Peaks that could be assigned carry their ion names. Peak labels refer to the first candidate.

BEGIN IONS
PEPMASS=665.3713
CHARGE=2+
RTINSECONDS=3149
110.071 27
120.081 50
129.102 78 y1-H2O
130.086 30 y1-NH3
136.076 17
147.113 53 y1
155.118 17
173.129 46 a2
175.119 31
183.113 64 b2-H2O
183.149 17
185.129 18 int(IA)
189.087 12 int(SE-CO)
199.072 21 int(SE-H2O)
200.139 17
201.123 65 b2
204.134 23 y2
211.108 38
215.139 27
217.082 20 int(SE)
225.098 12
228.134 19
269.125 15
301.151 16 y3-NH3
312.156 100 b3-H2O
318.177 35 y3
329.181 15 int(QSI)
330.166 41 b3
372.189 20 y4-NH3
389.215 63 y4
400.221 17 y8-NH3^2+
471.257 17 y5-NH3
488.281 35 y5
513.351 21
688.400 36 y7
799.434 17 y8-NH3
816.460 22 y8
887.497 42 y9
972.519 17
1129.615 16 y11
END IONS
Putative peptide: LSEIAQSIVANGK - high, 99%
Modified residues: none; Molecular formula: C57H100N16O20; Calculated mass: 1328.7300 Da; Explained intensity: 74%; Backbone bonds with an ion: 10 of 12; Protein's organism: Homo sapiens; Precursor neutral mass: 1328.728 Da; Residues the ladder does not order: L1-S2, S7-I8

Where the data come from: organism=Homo sapiens. Sample details: clinical group: histologically normal; time: adult; material: liver; extract: basic reversed-phase peptide fractionation; method: basic reversed-phase fractionation, LTQ Orbitrap Elite; fraction: 21. The data were collected using HCD fragmentation.